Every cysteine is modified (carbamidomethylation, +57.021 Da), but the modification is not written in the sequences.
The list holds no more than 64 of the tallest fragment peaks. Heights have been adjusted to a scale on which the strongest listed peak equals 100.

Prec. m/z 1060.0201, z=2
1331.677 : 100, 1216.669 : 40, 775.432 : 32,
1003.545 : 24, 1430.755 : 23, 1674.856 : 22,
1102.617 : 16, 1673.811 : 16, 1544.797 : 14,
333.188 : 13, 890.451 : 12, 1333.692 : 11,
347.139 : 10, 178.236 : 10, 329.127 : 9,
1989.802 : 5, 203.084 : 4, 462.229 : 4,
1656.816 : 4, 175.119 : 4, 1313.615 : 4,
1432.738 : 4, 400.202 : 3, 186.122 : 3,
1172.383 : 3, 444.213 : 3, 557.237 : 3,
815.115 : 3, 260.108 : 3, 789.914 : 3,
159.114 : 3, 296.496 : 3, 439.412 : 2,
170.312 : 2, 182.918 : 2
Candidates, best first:
1. MAGSVENVN(deam)NVLDSLLESAR | moderate
2. MAGSVENVNN(deam)VLDSLLESAR | very low
The doubt is over which residue is modified.
Identified fragments, assuming the first: 1331.677 (y12) | 1216.669 (y11) | 775.432 (y7) | 1003.545 (y9) | 1430.755 (y13) | 1102.617 (y10) | 1673.811 (y15) | 1544.797 (y14) | 333.188 (y3) | 890.451 (y8) | 347.139 (b4) | 329.127 (b4-H2O) | 203.084 (b2) | 462.229 (y4) | 1656.816 (y15-NH3) | 175.119 (y1) | 444.213 (y4-H2O) | 557.237 (b6-H2O) | 260.108 (b3)

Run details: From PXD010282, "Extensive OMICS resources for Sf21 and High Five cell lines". The study covers Spodoptera frugiperda and Trichoplusia ni. Sample conditions: strain: High Five; material: cells; extract: tryptic peptides, high pH reversed-phase prefractionated; method: MaxQuant Andromeda peak list, HCD FTMS. The protein sample was treated with trypsin for digestion. Where isotope peaks gave a fragment's charge, it was converted to its singly charged m/z.